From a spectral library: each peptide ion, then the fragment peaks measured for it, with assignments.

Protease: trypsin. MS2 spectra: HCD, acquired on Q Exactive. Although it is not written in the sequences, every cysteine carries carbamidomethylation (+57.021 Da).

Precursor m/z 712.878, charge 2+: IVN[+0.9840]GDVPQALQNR
101.071 = 13 <immonium Q>
102.055 = 6
120.081 = 7
129.102 = 10
130.086 = 5
136.075 = 10
143.117 = 13
147.112 = 7
159.076 = 3
169.097 = 3
169.133 = 5 <internal-VP-CO>
171.112 = 13
175.118 = 14 <y1>
185.164 = 52 <a2>
197.128 = 3 <internal-VP>
201.123 = 4
204.134 = 4
213.159 = 20 <b2>
215.138 = 6
230.113 = 9
240.097 = 5
242.149 = 4 <internal-LQ>
258.108 = 7
288.081 = 17 <internal-N[+0.9840]GD>
289.161 = 4 <y2>
301.112 = 4
359.155 = 12
369.138 = 7
387.149 = 23 <internal-VN[+0.9840]GD>
413.728 = 18 <y7²⁺>
417.220 = 7 <y3>
472.240 = 4 <a5>
482.221 = 4 <b5-H2O>
486.217 = 6
500.233 = 14 <b5>
530.305 = 5 <y4>
545.778 = 4
571.307 = 7 <a6>
599.299 = 6 <b6>
601.343 = 6 <y5>
613.308 = 4
636.313 = 5
656.336 = 12 <y12²⁺>
661.357 = 32
675.341 = 3
688.376 = 4
703.390 = 9
703.879 = 7 <parent-H2O²⁺>
704.362 = 4 <parent-NH3²⁺>
729.404 = 3 <y6>
806.845 = 5
807.343 = 8
826.449 = 100 <y7>
836.427 = 4
837.427 = 4
848.406 = 5
925.522 = 11 <y8>
942.422 = 6
949.450 = 5
1037.502 = 5
1040.548 = 4 <y9>
1097.565 = 7 <y10>
1166.553 = 6
1212.591 = 53 <y11>
Assignment confidence: 99%